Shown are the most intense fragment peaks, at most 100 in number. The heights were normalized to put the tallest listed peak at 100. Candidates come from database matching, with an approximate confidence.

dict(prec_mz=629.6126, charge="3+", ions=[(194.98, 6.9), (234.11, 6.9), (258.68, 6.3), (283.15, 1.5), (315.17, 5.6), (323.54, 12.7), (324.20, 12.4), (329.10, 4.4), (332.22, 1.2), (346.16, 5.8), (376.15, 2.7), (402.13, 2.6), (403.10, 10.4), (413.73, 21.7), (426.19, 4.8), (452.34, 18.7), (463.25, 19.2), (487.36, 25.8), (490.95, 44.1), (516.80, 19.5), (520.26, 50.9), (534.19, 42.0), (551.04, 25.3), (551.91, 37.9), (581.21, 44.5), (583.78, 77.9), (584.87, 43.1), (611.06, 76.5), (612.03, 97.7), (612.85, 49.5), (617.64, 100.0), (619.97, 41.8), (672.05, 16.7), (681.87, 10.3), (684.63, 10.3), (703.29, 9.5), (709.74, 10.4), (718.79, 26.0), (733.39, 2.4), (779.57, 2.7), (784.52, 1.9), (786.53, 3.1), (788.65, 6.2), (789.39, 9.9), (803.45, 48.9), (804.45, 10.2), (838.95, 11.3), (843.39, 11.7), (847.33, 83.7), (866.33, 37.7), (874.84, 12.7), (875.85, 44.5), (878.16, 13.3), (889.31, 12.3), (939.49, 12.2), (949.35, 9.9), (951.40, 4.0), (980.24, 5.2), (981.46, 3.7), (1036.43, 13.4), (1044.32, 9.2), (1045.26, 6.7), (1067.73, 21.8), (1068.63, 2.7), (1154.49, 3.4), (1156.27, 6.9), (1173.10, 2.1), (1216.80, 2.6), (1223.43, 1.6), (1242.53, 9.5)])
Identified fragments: 376.15: y4, 463.25: y5, 520.26: y6, 786.53: y8, 843.39: y9, 490.95: y10(2+), 1067.73: y11, 534.19: y11(2+), 1154.49: y12, 718.79: y15(2+), 803.45: y17(2+), 847.33: y18(2+), 875.85: y19(2+), 194.98: b2, 452.34: b5, 733.39: b8, 1044.32: b11, 684.63: b14(2+), 1045.26: b11 M+1, 1068.63: y11 M+1
Candidates, best first:
1. HGSGLGHSSSHGQ[+0.9840]HGSGSGR | very strong
Elemental formula: C73H111N31O29
Calculated mass: 1885.8164 Da
Explained intensity: 32%
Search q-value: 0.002
Source protein: Hornerin (HRNR, Q86YZ3)
Organism: Homo sapiens
Observed mass: 1885.816 Da
Residues whose order the peaks leave open: G4-L5, G6-S8, Q13-H14, G17-R20

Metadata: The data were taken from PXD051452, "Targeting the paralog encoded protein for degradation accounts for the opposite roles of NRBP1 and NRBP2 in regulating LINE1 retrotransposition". Sample origin: Homo sapiens. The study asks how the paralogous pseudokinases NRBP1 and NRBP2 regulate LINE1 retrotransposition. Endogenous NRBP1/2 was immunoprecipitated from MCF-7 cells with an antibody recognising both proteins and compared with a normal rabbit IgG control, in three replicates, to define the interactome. Experimental condition: strain: MCF-7; material: cells; extract: immunoprecipitate, in-gel trypsin digest. Digestion of the proteins employed trypsin. Expect fragment mass errors of up to 0.5 m/z.